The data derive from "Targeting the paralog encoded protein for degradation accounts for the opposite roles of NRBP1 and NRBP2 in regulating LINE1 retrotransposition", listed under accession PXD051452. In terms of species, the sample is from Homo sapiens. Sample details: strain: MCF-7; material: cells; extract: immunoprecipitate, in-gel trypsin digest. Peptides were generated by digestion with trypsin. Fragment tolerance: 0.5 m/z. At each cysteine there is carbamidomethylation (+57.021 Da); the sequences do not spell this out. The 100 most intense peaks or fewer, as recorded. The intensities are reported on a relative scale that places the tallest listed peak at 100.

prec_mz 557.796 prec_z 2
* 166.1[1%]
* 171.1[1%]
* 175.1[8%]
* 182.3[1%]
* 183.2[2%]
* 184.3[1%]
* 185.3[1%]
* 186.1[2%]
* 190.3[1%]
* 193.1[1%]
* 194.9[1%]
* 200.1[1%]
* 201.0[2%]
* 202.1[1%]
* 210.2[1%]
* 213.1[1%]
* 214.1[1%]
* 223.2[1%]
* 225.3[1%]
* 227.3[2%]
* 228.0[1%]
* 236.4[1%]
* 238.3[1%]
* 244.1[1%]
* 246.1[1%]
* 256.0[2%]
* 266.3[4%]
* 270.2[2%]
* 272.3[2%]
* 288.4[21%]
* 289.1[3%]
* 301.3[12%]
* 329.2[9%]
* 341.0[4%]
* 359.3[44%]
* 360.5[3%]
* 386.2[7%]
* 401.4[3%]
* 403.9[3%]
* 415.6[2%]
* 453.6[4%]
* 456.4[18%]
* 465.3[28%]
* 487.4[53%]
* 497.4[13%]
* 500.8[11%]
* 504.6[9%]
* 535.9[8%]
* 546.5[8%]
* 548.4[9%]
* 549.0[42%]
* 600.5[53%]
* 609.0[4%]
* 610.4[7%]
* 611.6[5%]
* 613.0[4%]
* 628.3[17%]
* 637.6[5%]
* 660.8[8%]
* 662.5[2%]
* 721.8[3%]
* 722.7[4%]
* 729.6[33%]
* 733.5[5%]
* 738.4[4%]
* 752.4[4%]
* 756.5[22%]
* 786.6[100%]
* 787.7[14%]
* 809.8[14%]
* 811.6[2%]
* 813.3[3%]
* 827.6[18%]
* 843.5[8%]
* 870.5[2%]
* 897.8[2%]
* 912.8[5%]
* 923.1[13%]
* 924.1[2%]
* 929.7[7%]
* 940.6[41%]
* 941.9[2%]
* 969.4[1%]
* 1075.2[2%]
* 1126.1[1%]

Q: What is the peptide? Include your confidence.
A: GGAE[Methyl]GELQALR, fairly high

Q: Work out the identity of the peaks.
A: 175.1 [y1], 288.4 [y2], 301.3 [a4], 329.2 [b4], 359.3 [y3], 360.5 [y3 isotope], 386.2 [b5], 456.4 [y8-H2O²⁺], 465.3 [y8²⁺], 487.4 [y4], 497.4 [b6-H2O], 500.8 [y9²⁺], 549.0 [p-H2O²⁺], 600.5 [y5], 610.4 [b7-H2O], 628.3 [b7], 729.6 [y6], 738.4 [b8-H2O], 756.5 [b8], 786.6 [y7], 787.7 [y7 isotope], 827.6 [b9], 929.7 [y8], 940.6 [b10]

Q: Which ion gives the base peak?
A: m/z 786.6 is assigned as y7, that is, the last 7 residues (GELQALR), charge 1+.

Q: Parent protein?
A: Plectin (PLEC, Q15149), residues 1606 to 1616.

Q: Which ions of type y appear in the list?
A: y1, y2, y3, y4, y5, y6, y7, y8 and y9.

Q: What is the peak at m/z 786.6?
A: The ion y7 accounts for m/z 786.6: the last 7 residues (GELQALR), charge 1+.